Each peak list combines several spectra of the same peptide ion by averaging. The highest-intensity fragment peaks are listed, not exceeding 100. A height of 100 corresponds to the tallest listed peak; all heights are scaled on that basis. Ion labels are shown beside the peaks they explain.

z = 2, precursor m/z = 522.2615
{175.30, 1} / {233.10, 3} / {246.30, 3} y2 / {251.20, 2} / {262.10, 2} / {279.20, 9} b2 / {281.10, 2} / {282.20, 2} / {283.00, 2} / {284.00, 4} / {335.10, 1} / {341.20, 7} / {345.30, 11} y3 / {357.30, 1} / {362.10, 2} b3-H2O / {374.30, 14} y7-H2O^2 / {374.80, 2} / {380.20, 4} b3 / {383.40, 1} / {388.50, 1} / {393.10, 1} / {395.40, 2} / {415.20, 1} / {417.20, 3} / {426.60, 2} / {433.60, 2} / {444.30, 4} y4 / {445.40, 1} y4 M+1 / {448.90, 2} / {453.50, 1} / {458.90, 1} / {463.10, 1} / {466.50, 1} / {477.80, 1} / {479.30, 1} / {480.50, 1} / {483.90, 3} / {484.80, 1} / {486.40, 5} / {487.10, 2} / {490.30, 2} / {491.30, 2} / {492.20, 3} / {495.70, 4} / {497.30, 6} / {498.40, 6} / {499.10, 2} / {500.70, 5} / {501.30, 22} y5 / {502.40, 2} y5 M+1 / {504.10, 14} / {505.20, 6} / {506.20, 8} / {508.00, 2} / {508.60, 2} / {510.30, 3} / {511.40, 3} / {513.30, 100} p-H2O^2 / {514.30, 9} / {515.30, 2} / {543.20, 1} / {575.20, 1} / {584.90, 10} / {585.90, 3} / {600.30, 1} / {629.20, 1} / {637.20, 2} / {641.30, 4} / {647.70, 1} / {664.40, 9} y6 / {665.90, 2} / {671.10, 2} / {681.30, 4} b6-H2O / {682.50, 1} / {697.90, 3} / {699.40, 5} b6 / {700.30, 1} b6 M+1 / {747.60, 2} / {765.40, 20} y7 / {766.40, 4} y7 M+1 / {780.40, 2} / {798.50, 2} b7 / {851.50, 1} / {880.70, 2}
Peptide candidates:
1. YDTYGVVAR, probability 99%
Modified residues: none; Chemical formula: C47H70N12O15; Calculated monoisotopic mass: 1042.5084 Da; Intensity explained: 54%; Bond coverage: 6 of 8; Source protein: Nuclear envelope protein ndc1 (cut11, O13961); Residues: 507-515; Organism: Schizosaccharomyces pombe; Order not shown by the fragments: Y1-D2, A8-R9

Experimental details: Derived from Schizosaccharomyces pombe. Ion dissociation was performed by CID. Expect fragment mass errors of up to 0.5 m/z.